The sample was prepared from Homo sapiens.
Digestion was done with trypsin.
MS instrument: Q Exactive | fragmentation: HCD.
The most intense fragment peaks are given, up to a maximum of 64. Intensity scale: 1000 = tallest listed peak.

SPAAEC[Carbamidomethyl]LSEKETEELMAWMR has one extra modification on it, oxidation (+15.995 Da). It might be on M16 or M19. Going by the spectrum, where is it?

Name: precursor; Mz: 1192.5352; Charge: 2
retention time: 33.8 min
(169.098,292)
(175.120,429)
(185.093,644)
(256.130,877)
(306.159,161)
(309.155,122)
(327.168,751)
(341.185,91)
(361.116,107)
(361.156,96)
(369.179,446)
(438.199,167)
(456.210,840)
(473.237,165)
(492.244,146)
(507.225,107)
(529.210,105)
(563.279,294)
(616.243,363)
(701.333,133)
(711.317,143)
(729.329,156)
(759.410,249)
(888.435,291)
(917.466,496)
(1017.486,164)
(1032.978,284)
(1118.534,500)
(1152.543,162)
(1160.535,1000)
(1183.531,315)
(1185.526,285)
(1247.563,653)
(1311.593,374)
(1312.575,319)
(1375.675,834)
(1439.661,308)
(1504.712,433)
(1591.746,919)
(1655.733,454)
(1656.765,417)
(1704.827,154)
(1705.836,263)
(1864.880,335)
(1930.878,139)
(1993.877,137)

When tested against y2 at 306.159, y3 at 492.244 and y4 at 563.279, the placement at M16 holds and the placement at M19 does not. The modification resides on M16; written in full, SPAAEC[Carbamidomethyl]LSEKETEELM[Oxidation]AWMR.

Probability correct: 0.99
Peak identities:
169.098  PA internal
175.120  y1
185.093  b2
256.130  b3
306.159  y2
309.155  b4-H2O
327.168  b4
361.116  AEC[Carbamidomethyl] internal
361.156  C[Carbamidomethyl]LS internal
369.179  PAAE internal
438.199  b5-H2O
456.210  b5
492.244  y3
529.210  PAAEC[Carbamidomethyl] internal
563.279  y4
616.243  b6
701.333  a7
711.317  b7-H2O
729.329  b7
1017.486  y8-CH4SO
1118.534  y9-CH4SO
1160.535  precursor-CH4SO++
1183.531  precursor-H2O++
1185.526  b11-NH3
1311.593  y10
1375.675  y11-CH4SO
1439.661  y11
1504.712  y12-CH4SO
1591.746  y13-CH4SO
1655.733  y13
1656.765  b15-H2O
1704.827  y14-CH4SO
1705.836  y14-CH4SO isotope